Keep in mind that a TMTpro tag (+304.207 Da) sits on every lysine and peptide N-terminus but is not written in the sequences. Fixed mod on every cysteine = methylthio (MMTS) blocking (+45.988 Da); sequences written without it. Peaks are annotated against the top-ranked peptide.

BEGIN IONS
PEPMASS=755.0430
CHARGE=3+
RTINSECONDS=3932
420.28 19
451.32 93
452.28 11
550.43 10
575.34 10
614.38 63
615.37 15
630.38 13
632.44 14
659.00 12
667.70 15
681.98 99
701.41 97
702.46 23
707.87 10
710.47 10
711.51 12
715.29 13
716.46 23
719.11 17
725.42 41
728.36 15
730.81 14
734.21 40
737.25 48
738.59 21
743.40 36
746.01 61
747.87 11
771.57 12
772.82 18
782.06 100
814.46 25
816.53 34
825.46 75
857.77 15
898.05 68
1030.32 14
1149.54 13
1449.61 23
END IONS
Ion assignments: y1+ 451.32; y2+ 614.38; y3+ 701.41; y4+ 814.46; b1+ 420.28; b3+ 630.38; b9++ 667.70; b10+ 1449.61; b10++ 725.42; b11++ 782.06; b12++ 825.46; b9-H2O++ 659.00; b10-H2O++ 716.46; b11-H2O++ 772.82; b12-H2O++ 816.53; b13-H2O++ 898.05; y1+ iso1 452.28; y2+ iso1 615.37; y3+ iso1 702.46
Top candidate: DPLDEDEDTDISYK
Assignment confidence: 99%
Alternative assignments: none
Calculated monoisotopic mass: 2262.1036 Da
Explained intensity: 61%
Bonds covered: 7 of 13
Protein's organism: Homo sapiens
Measured neutral mass: 2262.107 Da
Residues whose order the peaks leave open: P2-L3, D4-T9

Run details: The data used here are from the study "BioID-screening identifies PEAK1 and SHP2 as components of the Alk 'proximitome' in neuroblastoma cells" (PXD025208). Organism of origin: Homo sapiens. Streptavidin pull-down of biotinylated proteins, on-bead LysC/trypsin digestion, TMTpro 16-plex labelling, high-pH reversed-phase fractionation into 5 fractions; nanoLC C18 on Orbitrap Fusion Lumos, SPS-MS3 reporter quantitation. Conditions of this sample: strain: neuroblastoma cell line expressing inducible ALK-BirA*; material: cells; extract: streptavidin pull-down of biotinylated proteins. Enzyme: trypsin. Instrument: Orbitrap Fusion Lumos (fragmentation by CID). Fragment masses are of low resolution, good to about 0.5 m/z.